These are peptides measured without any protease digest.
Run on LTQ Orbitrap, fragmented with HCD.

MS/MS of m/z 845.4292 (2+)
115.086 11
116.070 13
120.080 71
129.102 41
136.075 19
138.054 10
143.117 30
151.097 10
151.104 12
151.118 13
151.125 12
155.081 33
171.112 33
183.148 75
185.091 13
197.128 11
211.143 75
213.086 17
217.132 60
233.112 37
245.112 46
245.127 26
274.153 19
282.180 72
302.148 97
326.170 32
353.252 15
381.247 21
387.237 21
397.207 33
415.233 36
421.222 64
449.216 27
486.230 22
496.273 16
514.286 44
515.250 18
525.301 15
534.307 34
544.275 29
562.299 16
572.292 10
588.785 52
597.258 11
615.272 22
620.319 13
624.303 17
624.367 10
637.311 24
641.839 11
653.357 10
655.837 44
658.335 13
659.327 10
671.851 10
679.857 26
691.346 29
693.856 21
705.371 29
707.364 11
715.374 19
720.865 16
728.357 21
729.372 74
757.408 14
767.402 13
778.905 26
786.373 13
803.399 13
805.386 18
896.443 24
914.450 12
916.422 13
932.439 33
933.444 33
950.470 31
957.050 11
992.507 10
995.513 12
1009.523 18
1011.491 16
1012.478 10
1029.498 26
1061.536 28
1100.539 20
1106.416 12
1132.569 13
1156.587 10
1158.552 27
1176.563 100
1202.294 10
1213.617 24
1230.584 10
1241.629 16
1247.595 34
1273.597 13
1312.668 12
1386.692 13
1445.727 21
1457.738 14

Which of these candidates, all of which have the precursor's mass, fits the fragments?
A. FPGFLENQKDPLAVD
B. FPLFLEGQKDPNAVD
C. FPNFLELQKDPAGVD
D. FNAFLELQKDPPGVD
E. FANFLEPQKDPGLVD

FPGFLENQKDPLAVD, choice A.

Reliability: high, 85%
Next best: PFGFLENQKDPLAVD [very low, 15%]
Peak labels (first sequence): 233.11 y2+ | 514.29 y5+ | 757.41 y7+ | 1241.63 y11+ | 1445.73 y13+ | 245.13 b2+ | 302.15 b3+ | 449.22 b4+ | 562.30 b5+ | 691.35 b6+ | 805.39 b7+ | 933.44 b8+ | 1061.54 b9+ | 1176.56 b10+ | 588.79 b10++ | 637.31 b11++ | 1386.69 b12+ | 693.86 b12++ | 1457.74 b13+ | 729.37 b13++ | 778.91 b14++ | 496.27 y5-H2O+ | 916.42 b8-NH3+ | 1158.55 b10-H2O+ | 720.87 b13-NH3++ | 217.13 a2+ | 274.15 a3+ | 421.22 a4+ | 534.31 a5+ | 282.18 PLA internal | 326.17 DPL internal | 381.25 PLAV internal | 397.21 DPLA internal | 415.23 PGFL internal | 486.23 NQKD internal | 544.28 PGFLE internal | 120.08 immonium F